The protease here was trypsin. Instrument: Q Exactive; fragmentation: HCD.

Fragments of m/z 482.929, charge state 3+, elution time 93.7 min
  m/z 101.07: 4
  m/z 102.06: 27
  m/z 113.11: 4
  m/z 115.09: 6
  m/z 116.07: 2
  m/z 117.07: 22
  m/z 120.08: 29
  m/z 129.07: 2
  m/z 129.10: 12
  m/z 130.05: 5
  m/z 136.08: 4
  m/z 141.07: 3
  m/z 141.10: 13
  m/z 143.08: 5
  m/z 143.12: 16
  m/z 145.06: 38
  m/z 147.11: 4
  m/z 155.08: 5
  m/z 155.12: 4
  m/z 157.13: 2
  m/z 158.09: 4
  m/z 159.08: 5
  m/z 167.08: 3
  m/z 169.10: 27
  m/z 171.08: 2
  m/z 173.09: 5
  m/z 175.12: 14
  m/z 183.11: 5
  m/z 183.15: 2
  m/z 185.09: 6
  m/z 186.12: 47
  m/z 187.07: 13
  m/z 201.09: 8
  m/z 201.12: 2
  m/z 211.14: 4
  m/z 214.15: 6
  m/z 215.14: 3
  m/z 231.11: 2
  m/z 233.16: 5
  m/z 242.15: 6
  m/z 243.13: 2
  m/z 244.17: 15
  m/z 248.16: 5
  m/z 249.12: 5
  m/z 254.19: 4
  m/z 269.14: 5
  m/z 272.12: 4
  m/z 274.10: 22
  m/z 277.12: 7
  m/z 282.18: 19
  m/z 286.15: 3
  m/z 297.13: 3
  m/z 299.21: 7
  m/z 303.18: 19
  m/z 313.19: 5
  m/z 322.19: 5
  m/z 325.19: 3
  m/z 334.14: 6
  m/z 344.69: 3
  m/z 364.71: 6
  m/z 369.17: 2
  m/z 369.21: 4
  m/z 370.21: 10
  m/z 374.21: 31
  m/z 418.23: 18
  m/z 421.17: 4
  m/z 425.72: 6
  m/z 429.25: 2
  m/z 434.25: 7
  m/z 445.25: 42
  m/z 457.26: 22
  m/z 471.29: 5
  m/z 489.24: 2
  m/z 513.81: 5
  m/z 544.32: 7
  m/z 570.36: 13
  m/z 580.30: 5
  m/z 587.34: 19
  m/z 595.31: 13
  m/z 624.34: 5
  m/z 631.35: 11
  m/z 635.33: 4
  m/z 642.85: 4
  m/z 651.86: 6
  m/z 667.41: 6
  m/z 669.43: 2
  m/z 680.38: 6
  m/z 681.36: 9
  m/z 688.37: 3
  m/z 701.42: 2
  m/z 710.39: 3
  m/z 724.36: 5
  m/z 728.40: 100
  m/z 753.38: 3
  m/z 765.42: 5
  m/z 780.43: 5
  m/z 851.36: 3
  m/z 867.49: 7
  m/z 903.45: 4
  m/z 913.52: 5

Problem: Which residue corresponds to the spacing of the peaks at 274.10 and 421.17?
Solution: It works out to 147.07, which fits phenylalanine (F) (residue mass 147.07).

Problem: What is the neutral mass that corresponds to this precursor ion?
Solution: By the relation M = (m/z − 1.00728) × 3, M is 1445.765 Da.

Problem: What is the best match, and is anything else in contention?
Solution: SGEFLK(+57.02)PSVAAGAR
P(correct): 0.90
Alternative assignments: none

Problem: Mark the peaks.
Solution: {"y1+": 175.12, "y3+": 303.18, "y4+": 374.21, "y5+": 445.25, "y6+": 544.32, "y7+": 631.35, "y8+": 728.40, "y8++": 364.71, "y9+": 913.52, "y9++": 457.26, "y10++": 513.81, "y11++": 587.34, "y12++": 651.86, "y13++": 680.38, "b2+": 145.06, "b3+": 274.10, "b4+": 421.17, "b8+": 903.45, "y1-NH3+": 158.09, "y3-NH3+": 286.15, "y8-H2O+": 710.39, "y12-H2O++": 642.85, "a2+": 117.07, "AG-CO internal": 101.07, "AA-CO internal": 115.09, "AG internal": 129.07, "AA internal": 143.08, "GE-CO internal": 159.08, "PS-H2O internal": 167.08, "PS internal": 185.09, "GE internal": 187.07, "VAA internal": 242.15, "EF-CO internal": 249.12, "EF internal": 277.12, "LK(+57.02) internal": 299.21, "GEF internal": 334.14, "K(+57.02)PS internal": 370.21, "imm(E)": 102.06, "imm(F)": 120.08}